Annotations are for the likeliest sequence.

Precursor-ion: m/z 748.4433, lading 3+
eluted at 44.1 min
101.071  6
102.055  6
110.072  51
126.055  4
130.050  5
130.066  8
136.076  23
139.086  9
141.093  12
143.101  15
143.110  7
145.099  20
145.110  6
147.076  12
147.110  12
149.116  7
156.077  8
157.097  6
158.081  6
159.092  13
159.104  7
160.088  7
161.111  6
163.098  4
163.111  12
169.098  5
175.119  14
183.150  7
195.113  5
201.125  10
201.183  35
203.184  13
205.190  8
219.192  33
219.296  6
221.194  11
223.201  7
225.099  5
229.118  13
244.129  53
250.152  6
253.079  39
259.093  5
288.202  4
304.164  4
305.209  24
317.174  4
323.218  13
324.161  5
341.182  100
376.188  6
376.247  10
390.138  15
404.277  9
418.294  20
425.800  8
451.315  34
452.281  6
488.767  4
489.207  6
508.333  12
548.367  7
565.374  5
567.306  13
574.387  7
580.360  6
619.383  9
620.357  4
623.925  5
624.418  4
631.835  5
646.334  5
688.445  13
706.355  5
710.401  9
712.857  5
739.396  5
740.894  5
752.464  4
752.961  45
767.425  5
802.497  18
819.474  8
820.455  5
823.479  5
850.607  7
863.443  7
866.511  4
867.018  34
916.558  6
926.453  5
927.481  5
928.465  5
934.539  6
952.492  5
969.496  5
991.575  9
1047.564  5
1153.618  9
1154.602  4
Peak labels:
y(1) 147.076
y(2) 244.129
y(3) 341.182
y(7) 739.396
b(1) 418.294
b(2) 850.607
b(2)^2 425.800
b(5)^2 574.387
b(6)^2 623.925
b(7)^2 688.445
b(8)^2 752.961
b(9)^2 802.497
b(10)^2 867.018
b(11)^2 916.558
y(1)-NH3 130.050
y(3)-NH3 324.161
b(5)-H2O^2 565.374
b(13)-H2O^2 991.575
imm Q 101.071
imm E 102.055
Proposed peptide: [iTRAQ8plex]-LK[iTRAQ8plex]PLSVEEVEVAPPQ (99%)
Precursor mass error: +2.1 ppm
Explained intensity: 32%
Backbone bonds with an ion: 12 of 14
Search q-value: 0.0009
Species: Penaeus vannamei
Measured neutral mass: 2242.308 Da

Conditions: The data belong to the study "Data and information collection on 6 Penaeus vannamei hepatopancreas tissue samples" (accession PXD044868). Origin (species): Penaeus vannamei. Conditions of this sample: material: hepatopancreas; treatment: white spot syndrome virus infection; time: 12 h post infection. The protease used was trypsin. MS/MS acquired on Q Exactive HF.